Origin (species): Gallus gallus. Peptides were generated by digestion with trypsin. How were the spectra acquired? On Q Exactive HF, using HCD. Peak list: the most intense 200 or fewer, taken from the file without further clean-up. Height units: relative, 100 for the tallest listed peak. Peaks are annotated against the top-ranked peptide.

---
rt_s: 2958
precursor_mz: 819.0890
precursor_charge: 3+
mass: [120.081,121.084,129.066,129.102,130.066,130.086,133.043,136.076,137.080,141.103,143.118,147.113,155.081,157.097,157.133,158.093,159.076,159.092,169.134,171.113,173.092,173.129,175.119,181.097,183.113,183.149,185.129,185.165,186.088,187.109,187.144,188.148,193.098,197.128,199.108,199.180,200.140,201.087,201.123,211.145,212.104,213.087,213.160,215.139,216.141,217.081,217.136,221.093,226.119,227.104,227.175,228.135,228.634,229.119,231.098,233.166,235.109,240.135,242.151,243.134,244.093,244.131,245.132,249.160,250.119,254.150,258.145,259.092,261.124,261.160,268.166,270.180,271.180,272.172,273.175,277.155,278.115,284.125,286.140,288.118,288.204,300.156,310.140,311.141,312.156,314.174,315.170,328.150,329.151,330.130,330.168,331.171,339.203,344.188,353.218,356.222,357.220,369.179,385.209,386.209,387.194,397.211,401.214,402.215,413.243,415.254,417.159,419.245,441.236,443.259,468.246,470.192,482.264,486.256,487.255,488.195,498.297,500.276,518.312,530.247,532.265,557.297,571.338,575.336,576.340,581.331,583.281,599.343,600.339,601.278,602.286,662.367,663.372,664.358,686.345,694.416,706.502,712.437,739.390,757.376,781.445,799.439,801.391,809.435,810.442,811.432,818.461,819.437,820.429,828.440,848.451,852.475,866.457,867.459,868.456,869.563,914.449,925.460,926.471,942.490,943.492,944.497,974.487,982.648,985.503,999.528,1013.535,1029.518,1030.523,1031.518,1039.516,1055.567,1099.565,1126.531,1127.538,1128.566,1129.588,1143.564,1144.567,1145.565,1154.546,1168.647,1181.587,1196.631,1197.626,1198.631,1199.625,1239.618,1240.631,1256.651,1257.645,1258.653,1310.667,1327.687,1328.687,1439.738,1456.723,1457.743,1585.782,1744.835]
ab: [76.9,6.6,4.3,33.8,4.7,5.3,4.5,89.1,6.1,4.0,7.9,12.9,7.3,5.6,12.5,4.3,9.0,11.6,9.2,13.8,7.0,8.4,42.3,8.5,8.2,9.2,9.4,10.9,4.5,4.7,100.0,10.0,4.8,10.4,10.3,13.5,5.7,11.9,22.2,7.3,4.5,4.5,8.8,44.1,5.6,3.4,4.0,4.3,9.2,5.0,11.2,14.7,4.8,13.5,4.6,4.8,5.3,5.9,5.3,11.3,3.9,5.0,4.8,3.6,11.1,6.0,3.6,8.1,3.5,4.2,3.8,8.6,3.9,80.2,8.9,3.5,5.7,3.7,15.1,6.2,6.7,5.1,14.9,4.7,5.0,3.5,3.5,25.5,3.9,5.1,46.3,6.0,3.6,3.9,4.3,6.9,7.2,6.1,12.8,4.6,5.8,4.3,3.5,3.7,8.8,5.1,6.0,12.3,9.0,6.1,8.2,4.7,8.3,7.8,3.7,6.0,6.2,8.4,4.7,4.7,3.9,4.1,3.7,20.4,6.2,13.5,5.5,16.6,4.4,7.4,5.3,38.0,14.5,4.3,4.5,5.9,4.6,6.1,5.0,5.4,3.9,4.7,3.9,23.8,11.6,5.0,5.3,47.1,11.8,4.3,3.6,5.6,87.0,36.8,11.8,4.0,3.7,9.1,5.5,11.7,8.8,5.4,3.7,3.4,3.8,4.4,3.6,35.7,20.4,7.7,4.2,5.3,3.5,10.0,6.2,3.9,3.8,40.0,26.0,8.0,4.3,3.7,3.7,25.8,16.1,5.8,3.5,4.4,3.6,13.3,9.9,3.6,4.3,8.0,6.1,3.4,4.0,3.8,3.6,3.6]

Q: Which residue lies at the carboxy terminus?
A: R, arginine.

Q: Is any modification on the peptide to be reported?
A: No.

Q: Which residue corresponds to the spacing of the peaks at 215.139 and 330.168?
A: Observed 115.029, residue mass 115.027, matched to aspartate (D).

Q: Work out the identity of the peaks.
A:
mz,ion
120.081,imm. F
121.084,imm. F iso1
129.102,int(GV-CO)
136.076,imm. Y
137.080,imm. Y iso1
143.118,int(IG-CO)
157.097,int(GV)
157.133,int(AL-CO)
158.093,y1-NH3
159.076,int(SA)
171.113,int(IG)
173.092,int(AE-CO)
173.129,int(IS-CO)
175.119,y1
183.113,int(IS-H2O)
185.129,int(AL)
185.165,int(VI-CO)
187.144,a2
188.148,a2 iso1
193.098,int(YG-CO)
197.128,b2-H2O
200.140,int(LN-CO)
201.087,int(AE)
201.123,int(IS)
213.160,int(VI)
215.139,b2
216.141,b2 iso1
217.136,int(ML-CO)
221.093,int(YG)
226.119,int(SGV-H2O)
228.135,int(LN)
229.119,int(ID)
231.098,int(EE-CO)
235.109,int(FS)
244.131,int(SGV)
245.132,int(ML)
250.119,int(NY-CO)
259.092,int(EE)
270.180,int(IGV)
271.180,y2-NH3
278.115,int(NY)
286.140,int(DIG)
288.118,int(SAE)
288.204,y2
312.156,b3-H2O
314.174,int(EAL)
330.130,int(AEE)
330.168,b3
331.171,b3 iso1
385.209,int(DIGV)
386.209,int(DIGV) iso1
402.215,y3-NH3
419.245,y3
482.264,b5-H2O
500.276,b5
518.312,y4
575.336,y5
576.340,y5 iso1
581.331,b6-H2O
599.343,b6
662.367,y6
663.372,y6 iso1
694.416,b7-H2O
781.445,b8-H2O
809.435,y7
810.442,y7 iso1
848.451,y8-H2O
852.475,b9-H2O
866.457,y8
867.459,y8 iso1
868.456,y8 iso2
999.528,b10
1029.518,y9
1030.523,y9 iso1
1031.518,y9 iso2
1126.531,y10-NH3
1127.538,y10-NH3 iso1
1143.564,y10
1144.567,y10 iso1
1145.565,y10 iso2
1239.618,y11-NH3
1240.631,y11-NH3 iso1
1256.651,y11
1257.645,y11 iso1
1258.653,y11 iso2
1310.667,y12-NH3
1327.687,y12
1328.687,y12 iso1
1456.723,y13
1585.782,y14

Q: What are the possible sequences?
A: TIDIGVISAEEALNYGFSGVMLR (0.99)

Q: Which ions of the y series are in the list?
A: y1, y2, y3, y4, y5, y6, y7, y8, y9, y10, y11, y12, y13 and y14.